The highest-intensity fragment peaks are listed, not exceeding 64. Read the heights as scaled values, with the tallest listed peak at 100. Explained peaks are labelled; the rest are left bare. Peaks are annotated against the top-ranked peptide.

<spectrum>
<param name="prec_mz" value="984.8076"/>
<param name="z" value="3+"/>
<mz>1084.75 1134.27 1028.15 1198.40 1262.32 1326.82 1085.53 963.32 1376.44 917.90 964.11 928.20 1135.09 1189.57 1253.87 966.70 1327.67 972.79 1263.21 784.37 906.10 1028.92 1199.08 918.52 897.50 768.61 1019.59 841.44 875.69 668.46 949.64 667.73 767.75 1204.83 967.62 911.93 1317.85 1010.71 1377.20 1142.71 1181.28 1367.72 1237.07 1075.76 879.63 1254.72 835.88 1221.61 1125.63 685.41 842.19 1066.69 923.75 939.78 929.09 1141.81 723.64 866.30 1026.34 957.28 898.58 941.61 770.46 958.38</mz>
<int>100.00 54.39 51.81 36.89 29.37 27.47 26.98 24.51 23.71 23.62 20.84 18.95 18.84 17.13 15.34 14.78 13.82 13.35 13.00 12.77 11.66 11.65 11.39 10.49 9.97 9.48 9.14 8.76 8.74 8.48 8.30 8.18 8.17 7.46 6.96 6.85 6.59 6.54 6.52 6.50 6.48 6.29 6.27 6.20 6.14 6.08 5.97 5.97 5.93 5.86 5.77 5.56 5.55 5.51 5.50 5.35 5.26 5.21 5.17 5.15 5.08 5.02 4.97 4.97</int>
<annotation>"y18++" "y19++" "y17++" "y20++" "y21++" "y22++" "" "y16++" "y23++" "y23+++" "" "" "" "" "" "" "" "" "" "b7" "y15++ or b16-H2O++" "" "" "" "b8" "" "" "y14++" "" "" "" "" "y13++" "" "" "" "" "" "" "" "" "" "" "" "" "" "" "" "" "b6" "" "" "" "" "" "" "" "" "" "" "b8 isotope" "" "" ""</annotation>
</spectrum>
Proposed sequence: AEVEQQVLEDEFAENPLSSFHTLYR with an M+1 precursor (0.90)
Formula: C131H195N33O45; Neutral mass: 2951.401 Da (M+1 peak); Order not shown by the fragments: A1-E2, D10-E11, A13-R25

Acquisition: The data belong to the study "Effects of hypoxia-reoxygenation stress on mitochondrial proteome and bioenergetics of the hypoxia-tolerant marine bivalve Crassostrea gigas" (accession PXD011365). The sample was taken from Magallana gigas. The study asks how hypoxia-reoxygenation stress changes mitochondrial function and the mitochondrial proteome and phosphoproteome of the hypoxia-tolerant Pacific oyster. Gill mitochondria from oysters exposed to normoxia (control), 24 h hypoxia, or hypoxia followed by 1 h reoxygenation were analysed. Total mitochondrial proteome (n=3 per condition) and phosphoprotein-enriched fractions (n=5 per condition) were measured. Recorded for this sample: material: gill mitochondria; extract: phosphoprotein-enriched mitochondrial proteins. Cleaved with trypsin. The fragment scans are low resolution (about ±0.5 m/z).